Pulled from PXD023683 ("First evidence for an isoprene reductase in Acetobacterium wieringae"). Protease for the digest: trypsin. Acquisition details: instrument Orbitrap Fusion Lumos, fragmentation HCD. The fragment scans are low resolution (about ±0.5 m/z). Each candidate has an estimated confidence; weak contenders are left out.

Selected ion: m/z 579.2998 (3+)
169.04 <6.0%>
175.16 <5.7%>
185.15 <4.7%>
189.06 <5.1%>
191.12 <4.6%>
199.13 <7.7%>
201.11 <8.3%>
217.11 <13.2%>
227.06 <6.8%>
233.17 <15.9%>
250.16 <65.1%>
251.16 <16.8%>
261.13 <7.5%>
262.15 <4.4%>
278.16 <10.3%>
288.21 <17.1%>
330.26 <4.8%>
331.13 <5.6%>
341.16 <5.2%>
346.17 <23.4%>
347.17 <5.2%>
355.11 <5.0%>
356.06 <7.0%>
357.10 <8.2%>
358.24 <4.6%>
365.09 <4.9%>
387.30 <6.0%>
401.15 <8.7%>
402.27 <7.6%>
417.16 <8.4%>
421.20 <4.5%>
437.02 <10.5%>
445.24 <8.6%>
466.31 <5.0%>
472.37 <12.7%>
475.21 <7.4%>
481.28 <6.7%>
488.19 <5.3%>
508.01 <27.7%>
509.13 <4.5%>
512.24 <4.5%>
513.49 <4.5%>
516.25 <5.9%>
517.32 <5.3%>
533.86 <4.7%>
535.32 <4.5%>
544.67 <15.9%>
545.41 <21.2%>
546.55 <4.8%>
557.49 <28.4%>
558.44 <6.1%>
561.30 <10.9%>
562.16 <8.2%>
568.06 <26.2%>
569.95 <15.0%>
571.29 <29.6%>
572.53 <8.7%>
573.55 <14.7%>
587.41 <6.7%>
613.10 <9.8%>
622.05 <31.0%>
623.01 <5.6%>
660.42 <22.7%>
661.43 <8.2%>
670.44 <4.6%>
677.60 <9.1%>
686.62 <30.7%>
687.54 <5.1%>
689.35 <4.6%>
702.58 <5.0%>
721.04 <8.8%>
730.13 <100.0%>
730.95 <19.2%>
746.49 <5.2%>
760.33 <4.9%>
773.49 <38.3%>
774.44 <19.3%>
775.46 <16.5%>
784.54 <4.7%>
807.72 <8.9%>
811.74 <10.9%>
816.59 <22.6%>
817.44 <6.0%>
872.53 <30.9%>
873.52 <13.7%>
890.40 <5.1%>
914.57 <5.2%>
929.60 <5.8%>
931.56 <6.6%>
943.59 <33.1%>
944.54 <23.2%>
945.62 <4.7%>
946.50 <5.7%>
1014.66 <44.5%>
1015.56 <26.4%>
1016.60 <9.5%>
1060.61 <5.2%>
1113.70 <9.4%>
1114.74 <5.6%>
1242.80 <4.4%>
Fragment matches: 175.16 -> y_1; 250.16 -> a_2; 261.13 -> b_2-17; 278.16 -> b_2; 288.21 -> y_2; 365.09 -> b_3; 387.30 -> y_6^2+; 417.16 -> y_3; 437.02 -> y_7^2+; 472.37 -> y_8^2+; 508.01 -> y_9^2+; 545.41 -> y_4; 546.55 -> y_4 iso1; 557.49 -> y_10^2+; 573.55 -> parent-18^3+; 613.10 -> y_11-18^2+; 622.05 -> y_11^2+; 660.42 -> y_5; 661.43 -> y_5 iso1; 677.60 -> y_12-18^2+; 686.62 -> y_12^2+; 721.04 -> y_13-18^2+; 730.13 -> y_13^2+; 773.49 -> y_6; 774.44 -> y_6 iso1; 811.74 -> y_14^2+; 872.53 -> y_7; 873.52 -> y_7 iso1; 943.59 -> y_8; 944.54 -> y_8 iso1; 1014.66 -> y_9; 1015.56 -> y_9 iso1; 1113.70 -> y_10; 1114.74 -> y_10 iso1; 1242.80 -> y_11
ID: NYSEEVAAVIDKEIR
Estimated confidence: almost certain, 99%
PTMs: none; Molecular formula: C75H122N20O27; Precursor mass error: -0.7 ppm; Bonds covered: 14 of 14; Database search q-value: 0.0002; Residues the ladder does not order: none